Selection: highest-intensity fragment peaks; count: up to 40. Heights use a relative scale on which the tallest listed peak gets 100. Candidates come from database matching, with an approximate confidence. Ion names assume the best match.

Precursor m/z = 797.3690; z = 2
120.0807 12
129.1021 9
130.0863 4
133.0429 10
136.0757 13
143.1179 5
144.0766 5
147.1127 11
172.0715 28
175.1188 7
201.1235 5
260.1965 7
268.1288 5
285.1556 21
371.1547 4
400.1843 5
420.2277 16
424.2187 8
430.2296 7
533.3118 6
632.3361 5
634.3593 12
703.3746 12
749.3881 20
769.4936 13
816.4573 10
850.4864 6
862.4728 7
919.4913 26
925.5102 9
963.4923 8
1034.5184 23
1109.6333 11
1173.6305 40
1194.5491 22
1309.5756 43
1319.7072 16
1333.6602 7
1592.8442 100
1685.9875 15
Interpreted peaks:
147.1127: y1
260.1965: y2
420.2277: y3
533.3118: y4
634.3593: y5
749.3881: y6
862.4728: y7
919.4913: y8
1034.5184: y9
1194.5491: y10
1309.5756: y11
172.0715: b2
285.1556: b3
400.1843: b4
129.1021: y1-H2O
130.0863: y1-NH3
268.1288: b3-NH3
144.0766: a2
133.0429: Imm-C(cam)
Interpretation: NGLDC(cam)DGLDTLC(cam)IK [0.99]
Molecular formula: C64H108N18O25S2
Theoretical neutral mass: 1592.7174 Da
Mass error: +3.8 ppm
Backbone bonds with an ion: 12 of 13
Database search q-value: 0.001
Observed mass: 1592.723 Da
Order not shown by the fragments: N1-G2

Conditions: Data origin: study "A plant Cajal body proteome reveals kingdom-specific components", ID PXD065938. Organism of origin: Nicotiana benthamiana. Conditions of this sample: material: leaf nuclear fractions and isolated Cajal bodies; extract: fluorescence-activated sorted nuclei and particles, crosslink reversed; method: label-free, Orbitrap Exploris 480, top20 HCD; pooled peak list. Protein cleavage by trypsin. Fragment m/z values are singly charged equivalents where a charge could be assigned, and as recorded otherwise.